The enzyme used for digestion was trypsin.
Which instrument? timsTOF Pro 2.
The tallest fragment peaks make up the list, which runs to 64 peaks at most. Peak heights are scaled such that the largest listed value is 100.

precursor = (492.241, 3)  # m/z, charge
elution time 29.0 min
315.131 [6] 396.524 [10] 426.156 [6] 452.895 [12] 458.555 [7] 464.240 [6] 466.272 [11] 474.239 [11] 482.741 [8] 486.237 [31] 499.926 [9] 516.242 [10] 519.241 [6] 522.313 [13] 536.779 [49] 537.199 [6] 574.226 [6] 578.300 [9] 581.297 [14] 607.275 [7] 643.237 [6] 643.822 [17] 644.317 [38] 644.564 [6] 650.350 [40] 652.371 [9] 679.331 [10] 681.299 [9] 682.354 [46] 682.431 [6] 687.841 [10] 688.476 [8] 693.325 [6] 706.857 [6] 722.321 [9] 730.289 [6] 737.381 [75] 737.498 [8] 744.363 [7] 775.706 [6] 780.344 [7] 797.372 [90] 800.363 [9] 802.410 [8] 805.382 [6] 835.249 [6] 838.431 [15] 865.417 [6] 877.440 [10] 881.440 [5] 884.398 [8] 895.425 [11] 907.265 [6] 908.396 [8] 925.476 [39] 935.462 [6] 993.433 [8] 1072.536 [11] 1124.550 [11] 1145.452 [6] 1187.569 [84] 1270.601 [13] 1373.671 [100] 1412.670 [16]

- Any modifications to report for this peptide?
  No, nothing to report.

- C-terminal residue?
  R (arginine).

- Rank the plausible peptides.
  TSVDFKDTDYKR (prob. 99%)

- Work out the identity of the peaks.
  1373.671 [y11]; 797.372 [y6]; 1187.569 [y9]; 536.779 [y8++]; 682.354 [y5]; 925.476 [y7]; 486.237 [precursor-H2O+++]; 643.822 [y10++]; 581.297 [y4]; 466.272 [y3]; 1072.536 [y8]; 780.344 [y6-NH3]

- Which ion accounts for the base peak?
  At m/z 1373.671: y11, corresponding to the last 11 residues (SVDFKDTDYKR), charge 1+.